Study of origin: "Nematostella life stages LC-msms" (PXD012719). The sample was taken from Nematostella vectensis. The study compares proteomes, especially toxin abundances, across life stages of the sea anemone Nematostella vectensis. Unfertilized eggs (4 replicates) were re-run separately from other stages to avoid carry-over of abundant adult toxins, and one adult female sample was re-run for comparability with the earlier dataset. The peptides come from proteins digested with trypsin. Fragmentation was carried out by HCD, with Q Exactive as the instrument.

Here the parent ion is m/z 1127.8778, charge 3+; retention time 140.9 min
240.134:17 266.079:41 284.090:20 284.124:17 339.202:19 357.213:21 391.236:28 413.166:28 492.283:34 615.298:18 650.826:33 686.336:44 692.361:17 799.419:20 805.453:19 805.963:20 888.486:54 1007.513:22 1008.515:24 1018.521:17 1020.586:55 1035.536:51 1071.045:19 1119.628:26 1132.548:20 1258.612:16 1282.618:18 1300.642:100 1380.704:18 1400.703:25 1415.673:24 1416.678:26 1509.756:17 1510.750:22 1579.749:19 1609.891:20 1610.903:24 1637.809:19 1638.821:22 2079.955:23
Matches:
1) LLYC[Carbamidomethyl]LWTC[Carbamidomethyl]MGQDDDPFFVVPTKPLPPDR via the M+1 peak, probability 0.25
2) LLYC[Carbamidomethyl]LWTC[Carbamidomethyl]MGQ[Deamidated]DDDPFFVVPTKPLPPDR, probability 0.10
Either deamidation, or the instrument picked a heavier isotope.
Neutral mass: 3380.612 Da (M+1 peak)
Fragment matches (first sequence): {"805.453": "y14(2+)", "1020.586": "y9", "1609.891": "y14", "1610.903": "y14+i"}